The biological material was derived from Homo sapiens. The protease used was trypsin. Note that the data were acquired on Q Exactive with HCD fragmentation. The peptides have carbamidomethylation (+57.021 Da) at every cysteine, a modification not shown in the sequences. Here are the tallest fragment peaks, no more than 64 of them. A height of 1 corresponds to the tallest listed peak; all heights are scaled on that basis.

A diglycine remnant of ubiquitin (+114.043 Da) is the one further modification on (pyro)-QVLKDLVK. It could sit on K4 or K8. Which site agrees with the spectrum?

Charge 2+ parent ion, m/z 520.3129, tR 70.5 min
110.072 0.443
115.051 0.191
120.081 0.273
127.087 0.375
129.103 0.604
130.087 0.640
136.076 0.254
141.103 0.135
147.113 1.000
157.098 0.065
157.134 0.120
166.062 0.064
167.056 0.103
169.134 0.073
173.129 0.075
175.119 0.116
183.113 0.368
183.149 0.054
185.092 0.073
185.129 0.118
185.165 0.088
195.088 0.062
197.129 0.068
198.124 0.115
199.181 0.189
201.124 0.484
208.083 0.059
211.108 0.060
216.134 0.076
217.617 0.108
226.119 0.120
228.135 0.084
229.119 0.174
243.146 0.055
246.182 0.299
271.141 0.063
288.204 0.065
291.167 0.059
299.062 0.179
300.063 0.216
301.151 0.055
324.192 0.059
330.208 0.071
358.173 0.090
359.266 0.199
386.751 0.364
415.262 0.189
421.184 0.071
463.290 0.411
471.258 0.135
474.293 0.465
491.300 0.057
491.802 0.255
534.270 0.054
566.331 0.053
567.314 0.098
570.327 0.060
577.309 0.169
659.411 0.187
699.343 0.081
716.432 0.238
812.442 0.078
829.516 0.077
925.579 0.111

It is K4, and not K8, that fits y1 at 147.113, y2 at 246.182 and y4 at 474.293. K4 is the site: (pyro)-QVLK(gg)DLVK.

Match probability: 99%
Annotation:
y1 +K 147.113
y2 +V 246.182
y3 +L 359.266
y4 +D 474.293
y5 +K(gg) 716.432
y6 +L 829.516
y6^2 415.262
b2 +(pyro)-QV 211.108
b3 +L 324.192
b4 +K(gg) 566.331
y1-H2O 129.103
y1-NH3 130.087
a2 183.113
int(LK(gg)D) 471.258
int(VLK(gg)D) 570.327